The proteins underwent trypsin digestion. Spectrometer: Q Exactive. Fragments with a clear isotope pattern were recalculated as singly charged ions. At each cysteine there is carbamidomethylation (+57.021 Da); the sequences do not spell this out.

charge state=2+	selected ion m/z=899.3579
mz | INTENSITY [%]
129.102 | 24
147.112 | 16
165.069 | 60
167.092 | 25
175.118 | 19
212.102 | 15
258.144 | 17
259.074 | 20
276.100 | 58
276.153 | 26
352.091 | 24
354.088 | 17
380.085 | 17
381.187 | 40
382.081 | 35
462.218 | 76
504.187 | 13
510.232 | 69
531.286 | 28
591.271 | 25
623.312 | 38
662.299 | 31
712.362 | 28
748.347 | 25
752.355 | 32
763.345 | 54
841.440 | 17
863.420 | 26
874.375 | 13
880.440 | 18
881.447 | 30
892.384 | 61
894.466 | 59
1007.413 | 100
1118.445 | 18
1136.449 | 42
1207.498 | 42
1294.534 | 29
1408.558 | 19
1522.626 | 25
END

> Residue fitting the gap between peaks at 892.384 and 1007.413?
Gap of 115.029 observed, consistent with residue mass 115.027 for asparagine (N) with deamidation.

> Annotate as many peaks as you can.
{"147.112": "y1", "276.153": "y2", "462.218": "y4", "591.271": "y5", "662.299": "y6", "763.345": "y7", "892.384": "y8", "1007.413": "y9", "1136.449": "y10", "1207.498": "y11", "1294.534": "y12", "1408.558": "y13", "1522.626": "y14", "276.100": "b2", "504.187": "b4", "129.102": "y1-H2O", "258.144": "y2-H2O", "874.375": "y8-H2O", "1118.445": "y10-H2O", "212.102": "b2-CH4SO", "259.074": "b2-NH3"}

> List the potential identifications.
M(ox)QNNSAEN(deam)ETAEGEEK, secure

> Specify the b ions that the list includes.
b2 and b4.

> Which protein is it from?
Non-muscle caldesmon (Cald1, Q62736), residues 131 to 146.